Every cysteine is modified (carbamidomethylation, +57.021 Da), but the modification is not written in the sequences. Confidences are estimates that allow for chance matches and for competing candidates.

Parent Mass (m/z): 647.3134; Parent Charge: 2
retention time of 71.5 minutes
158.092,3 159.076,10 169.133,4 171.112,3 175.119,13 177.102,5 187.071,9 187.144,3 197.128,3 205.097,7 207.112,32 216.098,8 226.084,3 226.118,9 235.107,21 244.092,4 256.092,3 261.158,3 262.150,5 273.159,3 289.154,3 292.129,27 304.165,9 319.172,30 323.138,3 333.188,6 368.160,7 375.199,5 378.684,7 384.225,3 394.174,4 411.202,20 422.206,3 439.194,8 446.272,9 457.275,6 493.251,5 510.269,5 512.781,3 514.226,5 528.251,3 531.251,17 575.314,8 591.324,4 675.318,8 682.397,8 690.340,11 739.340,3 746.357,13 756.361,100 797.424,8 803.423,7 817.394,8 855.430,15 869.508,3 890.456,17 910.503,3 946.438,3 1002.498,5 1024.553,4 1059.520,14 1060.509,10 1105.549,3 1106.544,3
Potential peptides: {"AYGFVPQPDGSR": "near certain"}
Formula: C58H84N16O18
Calculated monoisotopic mass: 1292.6149 Da
Precursor error: -2.1 ppm
Intensity explained: 62%
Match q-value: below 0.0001
Source protein: CENP-V/GFA domain-containing protein (SPO1290, Q5LTX0)
Protein positions: 128-139
Order not shown by the fragments: A1-Y2, P6-Q7, P8-D9
Fragment ions:
y1-NH3 158.092
int(VP-CO) 169.133
y1 175.119
int(GF-CO) 177.102
int(VP) 197.128
int(GF) 205.097
a2 207.112
int(PQ) 226.118
b2 235.107
y2 262.150
b3 292.129
int(GFV) 304.165
y3 319.172
int(YGF) 368.160
y7²⁺ 378.684
a4 411.202
b4 439.194
y5-NH3 514.226
y5 531.251
y7-NH3 739.340
y7 756.361
y8 855.430
y9 1002.498
y10 1059.520
Probable second peptide in the scan: DASQSLDEIASR (2+), giving b2 187.071, y3 333.188, y4 446.272, y5 575.314, y6 690.340, y7 803.423, y8 890.456, y10 1105.549

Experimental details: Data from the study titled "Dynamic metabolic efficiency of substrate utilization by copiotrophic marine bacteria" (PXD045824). Species listed for the study: Alteromonas macleodii and Ruegeria pomeroyi DSS-3. Recorded for this sample: strain: DSS-3; material: cells; medium: acetate. The protease here was trypsin. Data acquired on Orbitrap Fusion.